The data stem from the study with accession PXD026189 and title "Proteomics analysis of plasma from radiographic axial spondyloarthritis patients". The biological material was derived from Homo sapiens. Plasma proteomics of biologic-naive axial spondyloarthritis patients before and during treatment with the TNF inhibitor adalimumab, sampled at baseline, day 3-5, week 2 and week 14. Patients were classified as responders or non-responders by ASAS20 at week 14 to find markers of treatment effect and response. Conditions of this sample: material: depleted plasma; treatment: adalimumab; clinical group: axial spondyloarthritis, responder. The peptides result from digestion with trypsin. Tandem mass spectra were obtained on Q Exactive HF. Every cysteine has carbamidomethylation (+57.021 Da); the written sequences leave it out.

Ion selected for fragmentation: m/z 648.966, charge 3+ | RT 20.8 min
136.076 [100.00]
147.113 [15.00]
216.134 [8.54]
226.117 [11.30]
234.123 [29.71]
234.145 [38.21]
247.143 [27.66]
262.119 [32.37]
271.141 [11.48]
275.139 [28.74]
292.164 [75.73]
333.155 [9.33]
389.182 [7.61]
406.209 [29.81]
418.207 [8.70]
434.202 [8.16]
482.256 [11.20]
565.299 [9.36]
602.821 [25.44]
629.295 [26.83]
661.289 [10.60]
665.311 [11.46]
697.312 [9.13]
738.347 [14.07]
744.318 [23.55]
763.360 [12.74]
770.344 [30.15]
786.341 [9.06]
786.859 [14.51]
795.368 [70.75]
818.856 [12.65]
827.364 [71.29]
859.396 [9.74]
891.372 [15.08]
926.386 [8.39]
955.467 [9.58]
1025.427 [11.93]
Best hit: YKNFATSNKM[+15.9949]DM[+15.9949]TFSK
Assignment confidence: 0.99
Formula: C84H129N21O28S2 | Calculated mass: 1943.8757 Da | Backbone bonds with an ion: 9 of 15 | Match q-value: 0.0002 | Protein match: Apolipoprotein B-100 (APOB, P04114)
Fragment ions: {"y1": 147.11, "y2": 234.15, "y4": 482.26, "y5": 629.30, "y6": 744.32, "y7": 891.37, "y11++": 661.29, "y13++": 770.34, "y14++": 827.36, "b2": 292.16, "b3": 406.21, "y2-H2O": 216.13, "y5-CH4SO": 565.30, "y13-CH4SO++": 738.35, "y14-NH3++": 818.86, "b2-NH3": 275.14, "b3-NH3": 389.18, "b7-NH3": 795.37, "int NF-CO": 234.12, "int NF": 262.12, "int NFA": 333.16, "int NFAT": 434.20, "imm(Y)": 136.08}